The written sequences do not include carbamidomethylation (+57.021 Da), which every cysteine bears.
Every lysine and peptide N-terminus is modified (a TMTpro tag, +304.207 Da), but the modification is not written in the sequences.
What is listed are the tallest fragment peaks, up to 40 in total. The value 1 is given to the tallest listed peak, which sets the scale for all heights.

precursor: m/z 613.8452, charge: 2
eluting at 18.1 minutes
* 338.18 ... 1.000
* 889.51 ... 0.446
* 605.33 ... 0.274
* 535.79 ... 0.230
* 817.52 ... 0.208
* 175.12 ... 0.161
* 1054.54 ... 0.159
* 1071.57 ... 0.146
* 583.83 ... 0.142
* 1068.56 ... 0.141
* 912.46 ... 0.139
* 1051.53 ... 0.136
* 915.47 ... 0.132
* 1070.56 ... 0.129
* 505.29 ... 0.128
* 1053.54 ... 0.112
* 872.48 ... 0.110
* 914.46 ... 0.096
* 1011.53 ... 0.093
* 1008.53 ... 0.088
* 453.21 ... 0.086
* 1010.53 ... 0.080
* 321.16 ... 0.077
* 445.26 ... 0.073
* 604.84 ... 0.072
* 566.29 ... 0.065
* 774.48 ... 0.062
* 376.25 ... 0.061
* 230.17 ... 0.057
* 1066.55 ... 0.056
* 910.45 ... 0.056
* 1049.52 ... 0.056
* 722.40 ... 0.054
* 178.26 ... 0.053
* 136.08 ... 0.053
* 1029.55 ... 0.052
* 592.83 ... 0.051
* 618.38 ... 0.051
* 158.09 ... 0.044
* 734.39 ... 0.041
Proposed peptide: AELRDYR
How sure: 95%
Other candidates: none found
Formula: C47[13C]7H88N14[15N]2O16; Precursor error: +1.5 ppm; Explained intensity: 52%; Cleavages seen: 6 of 6; Observed mass: 1225.676 Da
Assigned peaks:
mz,ion
136.08,Imm-Y
158.09,y1-NH3
175.12,y1
321.16,y2-NH3
338.18,y2
376.25,b1
445.26,b5++
453.21,y3
505.29,b2
604.84,p-H2O++
605.33,p-NH3++
618.38,b3
722.40,y5
774.48,b4
872.48,b5-NH3
889.51,b5

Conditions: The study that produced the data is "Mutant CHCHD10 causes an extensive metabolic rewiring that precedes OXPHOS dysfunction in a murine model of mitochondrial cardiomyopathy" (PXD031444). The biological source of the sample is Mus musculus. Conditions of this sample: material: heart. The digesting enzyme was trypsin. Fragment spectra were generated by HCD and measured on Orbitrap Fusion Lumos.